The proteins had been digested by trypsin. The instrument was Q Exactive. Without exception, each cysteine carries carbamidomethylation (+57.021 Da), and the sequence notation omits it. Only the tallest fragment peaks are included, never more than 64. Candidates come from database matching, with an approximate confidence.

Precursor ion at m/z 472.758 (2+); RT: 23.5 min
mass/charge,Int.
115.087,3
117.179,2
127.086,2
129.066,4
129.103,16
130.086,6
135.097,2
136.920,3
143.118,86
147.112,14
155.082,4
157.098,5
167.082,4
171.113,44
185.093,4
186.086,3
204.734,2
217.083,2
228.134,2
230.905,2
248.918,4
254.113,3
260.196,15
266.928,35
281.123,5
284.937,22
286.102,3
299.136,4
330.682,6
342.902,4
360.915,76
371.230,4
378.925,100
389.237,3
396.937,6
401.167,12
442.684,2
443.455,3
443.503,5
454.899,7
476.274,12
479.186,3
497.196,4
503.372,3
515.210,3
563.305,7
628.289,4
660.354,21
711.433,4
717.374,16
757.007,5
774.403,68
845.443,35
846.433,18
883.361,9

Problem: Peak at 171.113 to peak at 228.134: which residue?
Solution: Peak-to-peak difference 57.021; matches glycine (G), residue mass 57.021.

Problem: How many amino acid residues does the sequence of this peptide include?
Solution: It contains 10 residues.

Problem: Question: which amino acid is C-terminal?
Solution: Lysine, symbol K.

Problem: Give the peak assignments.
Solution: 127.086 int. GP-CO; 129.066 int. AG; 129.103 y1-H2O+; 130.086 y1-NH3+; 143.118 a2+; 147.112 y1+; 155.082 int. GP; 157.098 int. PS-CO; 167.082 int. PS-H2O; 171.113 b2+; 185.093 int. PS; 186.086 int. AGG; 217.083 int. SE; 228.134 b3+; 260.196 y2+; 299.136 int. GGPS; 330.682 y6++; 371.230 y3-H2O+; 389.237 y3+; 401.167 int. PSSE; 476.274 y4+; 563.305 y5+; 660.354 y6+; 717.374 y7+; 774.403 y8+; 845.443 y9+

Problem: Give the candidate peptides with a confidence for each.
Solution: VAGGPSSELK
Confidence: high, 99%

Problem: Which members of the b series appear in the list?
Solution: b2 and b3.

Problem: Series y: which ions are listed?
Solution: y1, y2, y3, y4, y5, y6, y7, y8 and y9.